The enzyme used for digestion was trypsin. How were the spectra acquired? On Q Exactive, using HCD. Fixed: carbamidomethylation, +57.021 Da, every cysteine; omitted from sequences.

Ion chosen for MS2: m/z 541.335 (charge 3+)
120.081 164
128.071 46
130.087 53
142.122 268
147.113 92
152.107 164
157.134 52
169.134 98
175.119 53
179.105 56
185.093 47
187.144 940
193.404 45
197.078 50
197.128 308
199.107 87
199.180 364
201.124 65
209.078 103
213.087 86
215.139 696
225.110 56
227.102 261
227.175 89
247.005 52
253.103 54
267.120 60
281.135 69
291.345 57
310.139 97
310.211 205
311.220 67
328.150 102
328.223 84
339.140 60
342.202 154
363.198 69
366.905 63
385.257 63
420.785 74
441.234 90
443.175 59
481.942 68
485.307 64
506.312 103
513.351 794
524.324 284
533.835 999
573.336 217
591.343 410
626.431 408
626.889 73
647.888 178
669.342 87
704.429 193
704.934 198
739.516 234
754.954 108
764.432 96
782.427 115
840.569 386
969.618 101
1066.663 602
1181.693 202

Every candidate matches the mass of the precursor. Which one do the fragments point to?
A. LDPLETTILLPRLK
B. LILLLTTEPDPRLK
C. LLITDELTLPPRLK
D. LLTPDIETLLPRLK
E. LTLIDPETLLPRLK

E fits best.

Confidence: 0.99
Ion assignments: y1-NH3 (130.09), y1 (147.11), int. DP-CO (185.09), a2 (187.14), b2-H2O (197.13), int. PE-CO (199.11), int. LI-CO (199.18), int. DP (213.09), b2 (215.14), int. PE (227.10), int. LI (227.18), int. PET-H2O (310.14), b3-H2O (310.21), int. PET (328.15), b3 (328.22), int. LID (342.20), y7++ (420.79), int. PETL (441.23), int. DPET (443.18), y8++ (485.31), y4 (513.35), y9++ (533.84), y10++ (591.34), y5 (626.43), y11++ (647.89), y12++ (704.43), y12++ M+1 (704.93), y6 (739.52), y13++ (754.95), b7 (782.43), y7 (840.57), y8 (969.62), y9 (1066.66), y10 (1181.69)